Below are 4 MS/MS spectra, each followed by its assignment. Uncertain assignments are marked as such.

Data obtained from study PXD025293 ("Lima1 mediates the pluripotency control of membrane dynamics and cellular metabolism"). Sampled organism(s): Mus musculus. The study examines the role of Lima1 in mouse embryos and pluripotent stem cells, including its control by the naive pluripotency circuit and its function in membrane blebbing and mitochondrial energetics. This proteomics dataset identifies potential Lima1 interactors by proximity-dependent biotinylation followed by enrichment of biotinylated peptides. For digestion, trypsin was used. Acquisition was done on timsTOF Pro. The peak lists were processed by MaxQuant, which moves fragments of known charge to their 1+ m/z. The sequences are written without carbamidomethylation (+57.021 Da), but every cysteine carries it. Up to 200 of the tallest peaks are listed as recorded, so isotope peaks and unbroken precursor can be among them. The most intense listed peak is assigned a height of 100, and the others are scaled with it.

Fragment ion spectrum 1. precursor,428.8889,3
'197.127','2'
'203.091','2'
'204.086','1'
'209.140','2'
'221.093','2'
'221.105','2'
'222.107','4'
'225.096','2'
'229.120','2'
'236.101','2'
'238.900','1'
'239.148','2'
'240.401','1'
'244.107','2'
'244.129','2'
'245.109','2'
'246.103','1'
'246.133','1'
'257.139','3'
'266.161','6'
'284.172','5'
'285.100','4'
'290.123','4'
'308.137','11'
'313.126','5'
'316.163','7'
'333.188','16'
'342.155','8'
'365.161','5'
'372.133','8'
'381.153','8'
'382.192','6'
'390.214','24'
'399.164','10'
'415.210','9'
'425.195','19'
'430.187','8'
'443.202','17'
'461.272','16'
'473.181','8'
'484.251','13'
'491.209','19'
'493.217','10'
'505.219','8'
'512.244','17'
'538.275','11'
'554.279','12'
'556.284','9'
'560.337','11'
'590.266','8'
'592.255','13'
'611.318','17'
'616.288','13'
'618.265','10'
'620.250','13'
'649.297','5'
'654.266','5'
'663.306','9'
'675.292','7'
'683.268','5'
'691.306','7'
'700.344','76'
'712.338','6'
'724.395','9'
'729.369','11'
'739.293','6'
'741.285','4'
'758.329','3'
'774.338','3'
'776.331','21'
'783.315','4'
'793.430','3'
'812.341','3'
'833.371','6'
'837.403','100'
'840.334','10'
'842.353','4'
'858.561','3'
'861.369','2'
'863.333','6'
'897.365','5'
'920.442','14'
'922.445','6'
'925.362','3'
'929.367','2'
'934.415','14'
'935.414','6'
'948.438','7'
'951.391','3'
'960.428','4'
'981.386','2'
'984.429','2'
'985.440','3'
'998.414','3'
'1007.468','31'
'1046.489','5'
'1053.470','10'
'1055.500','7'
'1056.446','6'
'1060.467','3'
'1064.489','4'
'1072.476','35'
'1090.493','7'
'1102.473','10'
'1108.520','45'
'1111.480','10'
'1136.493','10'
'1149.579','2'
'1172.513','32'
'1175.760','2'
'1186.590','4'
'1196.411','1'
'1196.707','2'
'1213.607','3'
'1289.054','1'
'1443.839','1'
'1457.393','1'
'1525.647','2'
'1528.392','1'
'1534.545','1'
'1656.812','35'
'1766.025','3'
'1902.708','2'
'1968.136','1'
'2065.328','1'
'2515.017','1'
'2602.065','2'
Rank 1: HGFTILNSMHK
Posterior probability: 90%
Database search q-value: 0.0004
Order not shown by the fragments: H1-F3, N7-S8, H10-K11
Fragment matches: 222.107 (b4^2+) | 266.161 (y2-H2O) | 284.172 (y2) | 342.155 (b3) | 415.210 (y3) | 425.195 (b4-H2O) | 443.202 (b4) | 538.275 (b5-H2O) | 556.284 (b5) | 616.288 (y5) | 712.338 (y6-NH3) | 729.369 (y6)

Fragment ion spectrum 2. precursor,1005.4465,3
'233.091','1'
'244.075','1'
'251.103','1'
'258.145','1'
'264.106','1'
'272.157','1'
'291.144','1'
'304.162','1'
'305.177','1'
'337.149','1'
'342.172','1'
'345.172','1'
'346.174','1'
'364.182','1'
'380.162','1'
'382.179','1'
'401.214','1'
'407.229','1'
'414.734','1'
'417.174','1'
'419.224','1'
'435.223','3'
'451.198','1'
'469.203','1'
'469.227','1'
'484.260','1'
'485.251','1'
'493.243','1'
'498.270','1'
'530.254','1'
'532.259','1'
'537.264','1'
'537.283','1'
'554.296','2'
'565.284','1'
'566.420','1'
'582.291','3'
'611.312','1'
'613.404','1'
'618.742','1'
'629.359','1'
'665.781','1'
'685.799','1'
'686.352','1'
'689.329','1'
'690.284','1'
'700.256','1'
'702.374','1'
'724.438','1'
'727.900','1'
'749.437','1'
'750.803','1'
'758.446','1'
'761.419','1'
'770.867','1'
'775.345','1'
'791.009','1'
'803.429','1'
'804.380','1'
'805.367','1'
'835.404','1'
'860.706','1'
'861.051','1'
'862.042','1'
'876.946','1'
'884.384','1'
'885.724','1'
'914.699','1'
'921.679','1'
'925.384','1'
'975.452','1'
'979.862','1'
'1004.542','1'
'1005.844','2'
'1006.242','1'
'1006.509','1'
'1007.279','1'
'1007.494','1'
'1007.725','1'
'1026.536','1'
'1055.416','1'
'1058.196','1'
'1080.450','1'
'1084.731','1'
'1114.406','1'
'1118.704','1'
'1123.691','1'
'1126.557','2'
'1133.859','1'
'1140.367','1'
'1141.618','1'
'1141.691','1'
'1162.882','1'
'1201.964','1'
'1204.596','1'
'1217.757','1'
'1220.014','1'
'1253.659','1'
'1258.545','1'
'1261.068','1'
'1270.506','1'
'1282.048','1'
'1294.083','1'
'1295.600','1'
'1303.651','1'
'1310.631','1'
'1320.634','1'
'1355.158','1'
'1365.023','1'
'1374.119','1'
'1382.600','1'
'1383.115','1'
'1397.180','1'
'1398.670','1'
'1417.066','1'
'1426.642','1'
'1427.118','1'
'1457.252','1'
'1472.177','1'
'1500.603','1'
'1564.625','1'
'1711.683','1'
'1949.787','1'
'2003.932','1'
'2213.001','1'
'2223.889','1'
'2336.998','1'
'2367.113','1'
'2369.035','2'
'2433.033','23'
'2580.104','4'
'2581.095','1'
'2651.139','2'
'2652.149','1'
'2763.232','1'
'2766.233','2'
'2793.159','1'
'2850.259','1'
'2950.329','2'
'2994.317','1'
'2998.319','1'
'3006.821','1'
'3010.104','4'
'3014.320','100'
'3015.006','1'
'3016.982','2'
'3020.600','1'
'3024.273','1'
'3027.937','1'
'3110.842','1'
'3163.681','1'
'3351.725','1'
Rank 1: YSIAFPLLCTHFM[Oxidation]SCTHELCPEER
Posterior probability: 60%
Close rivals: other 40%
Fragment matches: 233.091 (b2-H2O) | 251.103 (b2) | 272.157 (int SIA) | 304.162 (y2) | 346.174 (b3-H2O) | 364.182 (b3) | 407.229 (a4) | 419.224 (int SIAF) | 435.223 (b4) | 484.260 (int PLLC) | 530.254 (y4) | 554.296 (a5) | 582.291 (b5) | 665.781 (y10^2+) | 690.284 (y5) | 884.384 (y21^3+) | 1055.416 (y16^2+) | 1282.048 (y20-NH3^2+) | 1303.651 (b11) | 1564.625 (y12) | 1711.683 (y13) | 1949.787 (y15) | 2369.035 (y19-CH4SO) | 2433.033 (y19) | 2580.104 (y20) | 2581.095 (y20 isotope) | 2651.139 (y21) | 2652.149 (y21 isotope) | 3014.320 (prec)

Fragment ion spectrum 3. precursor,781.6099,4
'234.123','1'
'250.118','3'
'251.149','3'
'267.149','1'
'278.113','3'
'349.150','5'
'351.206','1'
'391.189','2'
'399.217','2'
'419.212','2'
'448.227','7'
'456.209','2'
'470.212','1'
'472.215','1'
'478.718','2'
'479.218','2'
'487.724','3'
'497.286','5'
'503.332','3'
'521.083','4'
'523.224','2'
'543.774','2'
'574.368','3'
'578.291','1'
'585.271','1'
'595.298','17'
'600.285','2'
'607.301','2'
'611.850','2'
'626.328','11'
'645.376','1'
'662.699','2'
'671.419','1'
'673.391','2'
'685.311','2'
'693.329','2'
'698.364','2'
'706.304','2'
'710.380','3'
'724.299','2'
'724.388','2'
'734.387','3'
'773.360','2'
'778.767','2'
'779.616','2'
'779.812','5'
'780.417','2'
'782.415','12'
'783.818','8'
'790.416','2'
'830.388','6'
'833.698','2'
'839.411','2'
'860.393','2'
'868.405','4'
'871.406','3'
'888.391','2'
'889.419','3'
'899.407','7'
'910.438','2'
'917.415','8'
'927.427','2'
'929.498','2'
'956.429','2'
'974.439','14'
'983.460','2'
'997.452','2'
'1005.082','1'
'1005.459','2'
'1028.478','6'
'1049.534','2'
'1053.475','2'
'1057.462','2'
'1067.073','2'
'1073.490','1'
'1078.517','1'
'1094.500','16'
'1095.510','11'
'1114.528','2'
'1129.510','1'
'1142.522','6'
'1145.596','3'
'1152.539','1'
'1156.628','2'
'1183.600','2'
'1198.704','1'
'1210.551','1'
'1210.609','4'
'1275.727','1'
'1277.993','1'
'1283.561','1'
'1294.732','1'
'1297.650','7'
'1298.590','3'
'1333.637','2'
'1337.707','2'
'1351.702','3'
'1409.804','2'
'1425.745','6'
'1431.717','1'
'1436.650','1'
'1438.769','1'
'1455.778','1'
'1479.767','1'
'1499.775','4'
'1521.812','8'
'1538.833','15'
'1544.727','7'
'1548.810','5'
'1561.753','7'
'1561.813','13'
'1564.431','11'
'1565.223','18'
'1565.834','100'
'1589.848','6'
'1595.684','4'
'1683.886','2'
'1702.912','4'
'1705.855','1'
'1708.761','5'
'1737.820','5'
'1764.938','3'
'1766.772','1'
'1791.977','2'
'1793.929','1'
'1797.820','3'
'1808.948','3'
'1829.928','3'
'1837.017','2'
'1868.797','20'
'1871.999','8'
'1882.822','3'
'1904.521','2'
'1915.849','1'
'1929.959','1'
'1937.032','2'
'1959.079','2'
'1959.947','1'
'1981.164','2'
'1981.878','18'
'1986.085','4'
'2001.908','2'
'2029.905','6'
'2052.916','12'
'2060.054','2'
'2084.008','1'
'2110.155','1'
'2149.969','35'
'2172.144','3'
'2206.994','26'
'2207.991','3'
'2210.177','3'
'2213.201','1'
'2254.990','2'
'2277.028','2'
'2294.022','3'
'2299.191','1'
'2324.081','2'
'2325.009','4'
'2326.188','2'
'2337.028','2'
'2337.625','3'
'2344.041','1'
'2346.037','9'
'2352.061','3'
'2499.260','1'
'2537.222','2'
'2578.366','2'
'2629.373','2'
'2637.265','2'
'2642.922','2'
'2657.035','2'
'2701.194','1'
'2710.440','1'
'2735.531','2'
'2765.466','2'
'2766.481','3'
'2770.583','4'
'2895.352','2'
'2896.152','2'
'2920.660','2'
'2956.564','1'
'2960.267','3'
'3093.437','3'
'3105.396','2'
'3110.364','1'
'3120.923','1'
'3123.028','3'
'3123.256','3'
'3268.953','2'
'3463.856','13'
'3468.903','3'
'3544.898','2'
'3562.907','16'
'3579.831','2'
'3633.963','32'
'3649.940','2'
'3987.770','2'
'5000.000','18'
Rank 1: LHFVEM[Oxidation]GSGPALCLCHGFPESWFSWR
Posterior probability: 99%
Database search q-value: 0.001
Order not shown by the fragments: L1-H2, F3-V4, S24-R26
Fragment matches: 251.149 (b2) | 391.189 (y5^2+) | 448.227 (y3) | 478.718 (b9-H2O^2+) | 479.218 (y11^3+) | 487.724 (b9^2+) | 497.286 (b4) | 523.224 (int FVEM[Oxidation]) | 595.298 (y4) | 626.328 (b5) | 773.360 (b6) | 830.388 (b7) | 868.405 (y6) | 889.419 (a8) | 899.407 (b8-H2O) | 910.438 (b9-CH4SO) | 917.415 (b8) | 956.429 (b9-H2O) | 974.439 (b9) | 997.452 (y7) | 1053.475 (b10-H2O) | 1094.500 (y8) | 1095.510 (y8 isotope) | 1114.528 (a11) | 1142.522 (b11) | 1298.590 (y10) | 1595.684 (y12) | 1708.761 (y13) | 1868.797 (y14) | 1882.822 (b17) | 1981.878 (y15) | 2001.908 (a18) | 2029.905 (b18) | 2052.916 (y16) | 2149.969 (y17) | 2206.994 (y18) | 2207.991 (y18 isotope) | 2294.022 (y19) | 2325.009 (b21-H2O)

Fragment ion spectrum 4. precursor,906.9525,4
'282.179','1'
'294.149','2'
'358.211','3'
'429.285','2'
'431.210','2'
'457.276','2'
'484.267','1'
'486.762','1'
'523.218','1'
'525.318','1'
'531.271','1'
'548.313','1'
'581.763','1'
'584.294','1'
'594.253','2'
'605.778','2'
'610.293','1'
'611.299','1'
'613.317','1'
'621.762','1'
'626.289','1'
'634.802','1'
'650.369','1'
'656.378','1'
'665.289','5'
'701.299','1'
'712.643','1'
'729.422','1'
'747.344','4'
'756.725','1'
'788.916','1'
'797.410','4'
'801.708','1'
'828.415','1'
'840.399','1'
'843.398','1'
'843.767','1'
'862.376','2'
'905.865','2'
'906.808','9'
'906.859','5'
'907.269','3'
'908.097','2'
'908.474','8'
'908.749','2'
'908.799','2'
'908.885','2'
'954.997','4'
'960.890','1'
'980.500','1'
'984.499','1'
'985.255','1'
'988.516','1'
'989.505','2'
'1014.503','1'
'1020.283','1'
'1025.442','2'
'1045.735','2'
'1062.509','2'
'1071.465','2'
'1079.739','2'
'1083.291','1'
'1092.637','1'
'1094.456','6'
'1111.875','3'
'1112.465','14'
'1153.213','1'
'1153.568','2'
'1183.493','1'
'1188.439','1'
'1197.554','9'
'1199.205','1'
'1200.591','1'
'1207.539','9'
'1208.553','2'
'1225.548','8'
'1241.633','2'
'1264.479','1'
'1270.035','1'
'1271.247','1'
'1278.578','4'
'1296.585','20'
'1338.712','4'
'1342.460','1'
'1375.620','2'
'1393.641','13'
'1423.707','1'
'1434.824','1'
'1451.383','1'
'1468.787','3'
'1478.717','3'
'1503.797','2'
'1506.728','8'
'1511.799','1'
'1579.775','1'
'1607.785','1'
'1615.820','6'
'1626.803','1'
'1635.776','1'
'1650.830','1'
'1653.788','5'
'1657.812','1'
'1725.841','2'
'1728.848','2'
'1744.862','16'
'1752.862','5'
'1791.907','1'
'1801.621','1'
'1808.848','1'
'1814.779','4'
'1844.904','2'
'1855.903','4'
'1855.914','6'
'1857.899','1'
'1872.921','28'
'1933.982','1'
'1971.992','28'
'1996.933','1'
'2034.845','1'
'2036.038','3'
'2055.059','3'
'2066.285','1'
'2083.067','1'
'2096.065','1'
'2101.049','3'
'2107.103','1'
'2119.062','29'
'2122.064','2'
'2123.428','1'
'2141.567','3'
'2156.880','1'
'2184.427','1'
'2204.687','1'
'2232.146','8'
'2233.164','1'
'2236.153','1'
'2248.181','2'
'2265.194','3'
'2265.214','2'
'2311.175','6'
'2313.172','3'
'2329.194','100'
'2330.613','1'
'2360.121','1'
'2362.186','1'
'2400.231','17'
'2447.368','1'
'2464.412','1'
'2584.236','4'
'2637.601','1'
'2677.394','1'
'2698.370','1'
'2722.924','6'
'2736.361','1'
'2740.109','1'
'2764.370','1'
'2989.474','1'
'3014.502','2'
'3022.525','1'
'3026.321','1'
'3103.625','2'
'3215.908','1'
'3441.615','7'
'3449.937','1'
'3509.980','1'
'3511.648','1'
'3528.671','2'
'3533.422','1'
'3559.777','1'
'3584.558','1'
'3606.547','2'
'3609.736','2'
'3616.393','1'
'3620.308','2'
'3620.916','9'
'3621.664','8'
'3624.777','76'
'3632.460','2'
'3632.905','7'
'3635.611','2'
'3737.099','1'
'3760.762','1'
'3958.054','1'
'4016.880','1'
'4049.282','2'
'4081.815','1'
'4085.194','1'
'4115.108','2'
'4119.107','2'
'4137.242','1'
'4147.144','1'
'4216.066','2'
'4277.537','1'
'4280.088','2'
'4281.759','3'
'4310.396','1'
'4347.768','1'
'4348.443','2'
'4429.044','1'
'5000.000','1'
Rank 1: SDLFFHDYSIAPLFVQENYLHVKPVAAGGDM[Oxidation]K
Posterior probability: 99%
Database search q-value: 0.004
Order not shown by the fragments: S1-H6, H21-V22, P24-V25, G28-D30, M31-K32
Fragment matches: 282.179 (int IAP) | 294.149 (y2) | 358.211 (int PLF) | 431.210 (y9^2+) | 457.276 (int PLFV) | 523.218 (y5) | 594.253 (y6) | 613.317 (y12^2+) | 665.289 (y7) | 747.344 (b6) | 797.410 (y9-CH4SO) | 843.398 (y9-H2O) | 862.376 (b7) | 989.505 (y10) | 1025.442 (b8) | 1062.509 (b18^2+) | 1094.456 (b9-H2O) | 1112.465 (b9) | 1197.554 (a10) | 1207.539 (b10-H2O) | 1225.548 (b10) | 1278.578 (b11-H2O) | 1296.585 (b11) | 1338.712 (y13) | 1375.620 (b12-H2O) | 1393.641 (b12) | 1506.728 (b13) | 1615.820 (y15) | 1635.776 (b14-H2O) | 1653.788 (b14) | 1657.812 (b30-NH3^2+) | 1744.862 (y16) | 1752.862 (b15) | 1855.903 (y17-NH3) | 1872.921 (y17) | 1971.992 (y18) | 2055.059 (y19-CH4SO) | 2101.049 (y19-H2O) | 2119.062 (y19) | 2232.146 (y20) | 2233.164 (y20 isotope) | 2265.194 (y21-CH4SO) | 2311.175 (y21-H2O) | 2329.194 (y21) | 2400.231 (y22) | 2736.361 (a23) | 2764.370 (b23) | 3014.502 (b26-NH3) | 3624.777 (prec)